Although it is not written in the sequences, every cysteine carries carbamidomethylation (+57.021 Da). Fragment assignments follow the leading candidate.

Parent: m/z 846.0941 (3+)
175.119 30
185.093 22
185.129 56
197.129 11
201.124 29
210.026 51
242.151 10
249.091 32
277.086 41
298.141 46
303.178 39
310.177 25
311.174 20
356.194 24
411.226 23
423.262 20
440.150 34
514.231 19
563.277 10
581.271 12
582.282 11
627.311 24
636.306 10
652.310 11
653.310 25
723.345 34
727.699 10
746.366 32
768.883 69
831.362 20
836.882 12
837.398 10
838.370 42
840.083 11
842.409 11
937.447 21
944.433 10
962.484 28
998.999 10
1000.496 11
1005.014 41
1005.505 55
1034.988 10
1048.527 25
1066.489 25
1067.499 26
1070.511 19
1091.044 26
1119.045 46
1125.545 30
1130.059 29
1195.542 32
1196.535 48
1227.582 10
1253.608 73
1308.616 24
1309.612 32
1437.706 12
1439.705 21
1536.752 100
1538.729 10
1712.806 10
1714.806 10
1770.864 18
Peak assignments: {"b(2)": 185.129, "b(3)": 242.151, "internal PAE": 298.141, "y(2)": 310.177, "b(4)": 356.194, "internal PAEL": 411.226, "y(3)": 423.262, "y(9)(2+)": 563.277, "y(11)(2+)": 627.311, "b(7)-17": 636.306, "y(14)(2+)": 768.883, "p-18(3+)": 840.083, "y(15)(2+)": 842.409, "y(8)": 962.484, "y(20)(2+)": 1091.044, "y(9)": 1125.545, "y(11)": 1253.608, "y(13)": 1439.705, "y(14)": 1536.752, "y(16)": 1770.864}
Likeliest peptide: AIGNPAELSFPSVGAYDGMHVIYK
Match probability: 99%
PTMs: none; Chemical formula: C116H174N28O34S; Calculated mass: 2535.2468 Da; Precursor mass error: +5.4 ppm; Share of listed intensity explained: 37%; Bond coverage: 12 of 23; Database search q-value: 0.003

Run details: Protein digestion was performed with trypsin. The measurements were made on Q Exactive.